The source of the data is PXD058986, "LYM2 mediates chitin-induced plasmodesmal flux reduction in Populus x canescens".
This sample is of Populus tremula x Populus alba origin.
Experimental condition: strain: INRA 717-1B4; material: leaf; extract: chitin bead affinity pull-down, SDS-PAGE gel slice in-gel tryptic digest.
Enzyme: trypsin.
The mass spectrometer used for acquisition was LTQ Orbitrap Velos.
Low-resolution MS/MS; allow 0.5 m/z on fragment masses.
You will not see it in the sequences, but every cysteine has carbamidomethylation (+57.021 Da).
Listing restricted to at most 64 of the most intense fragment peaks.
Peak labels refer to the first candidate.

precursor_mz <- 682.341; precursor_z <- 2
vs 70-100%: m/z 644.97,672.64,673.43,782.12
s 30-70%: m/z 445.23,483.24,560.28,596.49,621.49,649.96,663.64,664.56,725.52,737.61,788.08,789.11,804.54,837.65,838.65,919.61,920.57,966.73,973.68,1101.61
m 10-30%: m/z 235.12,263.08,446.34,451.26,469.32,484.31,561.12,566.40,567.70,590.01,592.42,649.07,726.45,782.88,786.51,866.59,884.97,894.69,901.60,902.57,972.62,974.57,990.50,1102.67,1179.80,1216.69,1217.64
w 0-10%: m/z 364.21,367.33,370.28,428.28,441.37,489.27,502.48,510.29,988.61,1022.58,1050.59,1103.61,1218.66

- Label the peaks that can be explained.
  560.28 y5, 445.23 y4, 804.54 b7, 919.61 b8, 1101.61 y10, 920.57 b8 isotope, 1102.67 y10 isotope, 786.51 y7, 901.60 y8, 972.62 y9, 451.26 y8^2+, 561.12 y5 isotope, 1217.64 b11, 446.34 y4 isotope, 235.12 a2, 263.08 b2, 988.61 a9, 428.28 y4-NH3, 364.21 a3, 1218.66 b11 isotope

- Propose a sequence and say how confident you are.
  VYEADLLDPNSK (prob. 0.99)

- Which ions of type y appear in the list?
  y4, y5, y7, y8, y9 and y10.

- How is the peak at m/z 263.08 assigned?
  For m/z 263.08, the assignment is b2: the first 2 residues (VY), charge 1+.

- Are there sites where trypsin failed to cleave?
  The peptide contains none.

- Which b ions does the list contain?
  b2, b7, b8 and b11.